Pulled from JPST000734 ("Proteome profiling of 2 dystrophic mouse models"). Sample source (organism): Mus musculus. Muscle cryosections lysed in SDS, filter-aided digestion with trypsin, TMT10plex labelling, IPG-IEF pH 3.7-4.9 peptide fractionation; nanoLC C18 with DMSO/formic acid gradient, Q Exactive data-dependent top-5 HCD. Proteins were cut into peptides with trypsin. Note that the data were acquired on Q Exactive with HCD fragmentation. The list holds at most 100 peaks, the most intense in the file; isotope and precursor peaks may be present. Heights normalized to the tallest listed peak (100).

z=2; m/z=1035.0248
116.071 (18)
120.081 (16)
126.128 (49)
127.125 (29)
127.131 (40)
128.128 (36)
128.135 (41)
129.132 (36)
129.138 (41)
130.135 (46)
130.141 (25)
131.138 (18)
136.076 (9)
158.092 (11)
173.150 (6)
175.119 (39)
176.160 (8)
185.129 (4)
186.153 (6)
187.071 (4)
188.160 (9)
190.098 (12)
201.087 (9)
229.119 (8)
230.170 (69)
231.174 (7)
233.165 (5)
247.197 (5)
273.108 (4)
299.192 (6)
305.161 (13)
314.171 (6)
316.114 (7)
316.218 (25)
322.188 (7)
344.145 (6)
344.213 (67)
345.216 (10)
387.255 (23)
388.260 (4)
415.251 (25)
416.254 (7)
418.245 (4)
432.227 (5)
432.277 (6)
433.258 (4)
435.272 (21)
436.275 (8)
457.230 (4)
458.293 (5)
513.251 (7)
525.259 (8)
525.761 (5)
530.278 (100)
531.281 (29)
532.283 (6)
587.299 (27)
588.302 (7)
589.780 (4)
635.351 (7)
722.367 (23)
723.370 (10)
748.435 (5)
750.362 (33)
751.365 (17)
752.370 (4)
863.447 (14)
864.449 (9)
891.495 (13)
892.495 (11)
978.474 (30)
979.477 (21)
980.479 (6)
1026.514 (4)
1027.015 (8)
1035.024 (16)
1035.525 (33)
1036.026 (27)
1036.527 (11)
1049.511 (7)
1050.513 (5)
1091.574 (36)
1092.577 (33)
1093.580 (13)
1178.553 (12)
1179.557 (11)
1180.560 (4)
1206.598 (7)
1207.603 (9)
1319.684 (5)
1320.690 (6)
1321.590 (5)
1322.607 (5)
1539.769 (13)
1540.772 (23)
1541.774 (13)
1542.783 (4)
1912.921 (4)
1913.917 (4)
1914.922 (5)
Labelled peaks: 175.12 -> y1 | 322.19 -> y2 | 435.27 -> y3 | 635.35 -> y5 | 748.44 -> y6 | 891.50 -> y7 | 1091.57 -> y9 | 1206.60 -> y10 | 1319.68 -> y11 | 1539.77 -> y13 | 344.21 -> b1 | 415.25 -> b2 | 530.28 -> b3 | 587.30 -> b4 | 750.36 -> b5 | 863.45 -> b6 | 978.47 -> b7 | 1049.51 -> b8 | 1178.55 -> b9 | 158.09 -> y1-NH3 | 305.16 -> y2-NH3 | 418.25 -> y3-NH3 | 513.25 -> b3-NH3 | 316.22 -> a1 | 387.26 -> a2 | 722.37 -> a5 | 1026.51 -> precursor-NH3(2+) | 1035.02 -> precursor(2+) | 185.13 -> int(LA) | 187.07 -> int(AD) | 201.09 -> int(AE) | 229.12 -> int(ID) | 273.11 -> int(EE[Methyl]) | 314.17 -> int(LAE) | 316.11 -> int(DAE) | 344.15 -> int(AEE[Methyl]) | 457.23 -> int(AEE[Methyl]L) | 120.08 -> imm(F) | 136.08 -> imm(Y) | 230.17 -> tag ion | 126.13 -> reporter | 127.13 -> reporter | 127.13 -> reporter | 128.13 -> reporter | 128.14 -> reporter | 129.13 -> reporter | 129.14 -> reporter | 130.14 -> reporter | 130.14 -> reporter | 131.14 -> reporter | 231.17 -> tag ion M+1 | 345.22 -> b1 M+1 | 388.26 -> a2 M+1 | 416.25 -> b2 M+1 | 436.28 -> y3 M+1 | 531.28 -> b3 M+1 | 532.28 -> b3 M+2 | 588.30 -> b4 M+1 | 723.37 -> a5 M+1 | 751.37 -> b5 M+1 | 752.37 -> b5 M+2 | 864.45 -> b6 M+1 | 892.50 -> y7 M+1 | 979.48 -> b7 M+1 | 980.48 -> b7 M+2 | 1027.02 -> precursor-NH3(2+) M+1 | 1035.53 -> precursor(2+) M+1 | 1036.03 -> precursor(2+) M+2 | 1036.53 -> precursor(2+) M+3 | 1050.51 -> b8 M+1 | 1092.58 -> y9 M+1 | 1093.58 -> y9 M+2 | 1179.56 -> b9 M+1 | 1180.56 -> b9 M+2 | 1207.60 -> y10 M+1 | 1320.69 -> y11 M+1 | 1540.77 -> y13 M+1 | 1541.77 -> y13 M+2 | 1542.78 -> y13 M+3
Interpretation: [TMT6plex]-NADGYIDAEE[Methyl]LAEIFR
Probability: 90%
Elemental formula: C89[13C]4H142N21[15N]O31; Cleavages seen: 14 of 15; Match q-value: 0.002; Species: Mus musculus; Observed mass: 2068.035 Da; Order taken from the database: A12-E13